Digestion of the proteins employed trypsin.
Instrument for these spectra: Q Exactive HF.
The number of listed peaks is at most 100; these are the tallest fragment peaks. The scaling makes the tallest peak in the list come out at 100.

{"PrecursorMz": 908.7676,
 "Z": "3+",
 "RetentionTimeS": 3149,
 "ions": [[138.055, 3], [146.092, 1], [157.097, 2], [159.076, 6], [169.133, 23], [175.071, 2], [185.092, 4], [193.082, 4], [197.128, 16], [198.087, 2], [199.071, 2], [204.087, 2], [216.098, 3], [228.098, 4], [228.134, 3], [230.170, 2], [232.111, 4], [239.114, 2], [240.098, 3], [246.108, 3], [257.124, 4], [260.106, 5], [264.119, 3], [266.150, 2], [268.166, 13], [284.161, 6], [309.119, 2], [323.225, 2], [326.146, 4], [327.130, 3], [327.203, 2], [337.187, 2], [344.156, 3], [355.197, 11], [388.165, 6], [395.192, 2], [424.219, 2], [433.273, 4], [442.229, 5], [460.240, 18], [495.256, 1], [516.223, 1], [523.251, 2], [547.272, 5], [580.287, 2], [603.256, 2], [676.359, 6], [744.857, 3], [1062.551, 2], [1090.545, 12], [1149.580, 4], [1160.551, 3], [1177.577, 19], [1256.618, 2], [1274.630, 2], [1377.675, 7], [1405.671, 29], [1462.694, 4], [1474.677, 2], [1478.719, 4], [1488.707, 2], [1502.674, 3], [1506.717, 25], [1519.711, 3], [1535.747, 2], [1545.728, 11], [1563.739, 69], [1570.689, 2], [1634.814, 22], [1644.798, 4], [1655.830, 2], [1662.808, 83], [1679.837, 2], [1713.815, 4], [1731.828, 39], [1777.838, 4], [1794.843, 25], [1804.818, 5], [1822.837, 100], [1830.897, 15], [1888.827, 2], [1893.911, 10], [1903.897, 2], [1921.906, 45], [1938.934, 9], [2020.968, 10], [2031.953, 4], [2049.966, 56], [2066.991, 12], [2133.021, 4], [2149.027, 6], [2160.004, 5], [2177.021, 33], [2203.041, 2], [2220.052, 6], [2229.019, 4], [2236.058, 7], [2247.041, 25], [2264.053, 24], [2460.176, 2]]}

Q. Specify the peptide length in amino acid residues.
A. Residues: 23.

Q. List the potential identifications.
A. [+304.2071]-QGADREESPMTGVC[+57.0215]VQQSPVASS - 0.99

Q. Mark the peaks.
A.
- y2, 193.082
- y3, 264.119
- y5, 460.240
- y6, 547.272
- b1, 433.273
- b4, 676.359
- b7, 1090.545
- b8, 1177.577
- b9, 1274.630
- b10, 1405.671
- b11, 1506.717
- b12, 1563.739
- b13, 1662.808
- b14, 1822.837
- b15, 1921.906
- b16, 2049.966
- y2-H2O, 175.071
- y3-H2O, 246.108
- y5-H2O, 442.229
- b8-NH3, 1160.551
- b8-H2O^2, 580.287
- b9-H2O, 1256.618
- b11-H2O, 1488.707
- b11-H2O^2, 744.857
- b12-H2O, 1545.728
- b13-H2O, 1644.798
- b14-H2O, 1804.818
- b15-H2O, 1903.897
- b16-H2O, 2031.953
- b17-H2O, 2160.004
- b18-H2O, 2247.041
- a7, 1062.551
- a8, 1149.580
- a10, 1377.675
- a11, 1478.719
- a12, 1535.747
- a13, 1634.814
- a14, 1794.843
- a15, 1893.911
- int GV, 157.097
- int TG, 159.076
- int PV-CO, 169.133
- int SP, 185.092
- int PV, 197.128
- int QS-H2O, 198.087
- int QS, 216.098
- int VQ, 228.134
- int VC[+57.0215]-CO, 232.111
- int QQ, 257.124
- int VC[+57.0215], 260.106
- int SPV-H2O, 266.150
- int PVA, 268.166
- int SPV, 284.161
- int QQS-H2O, 326.146
- int QQS, 344.156
- int SPVA, 355.197
- int C[+57.0215]VQ, 388.165
- int C[+57.0215]VQQ, 516.223

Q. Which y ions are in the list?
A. y2, y3, y5 and y6.

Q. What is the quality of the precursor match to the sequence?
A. By calculation the m/z is 908.7678, which means an error of -0.2 ppm.

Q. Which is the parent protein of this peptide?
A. Dual specificity tyrosine-phosphorylation-regulated kinase 1A (Dyrk1a, Q63470), residues 741 to 763.

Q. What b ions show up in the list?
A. b1, b4, b7, b8, b9, b10, b11, b12, b13, b14, b15 and b16.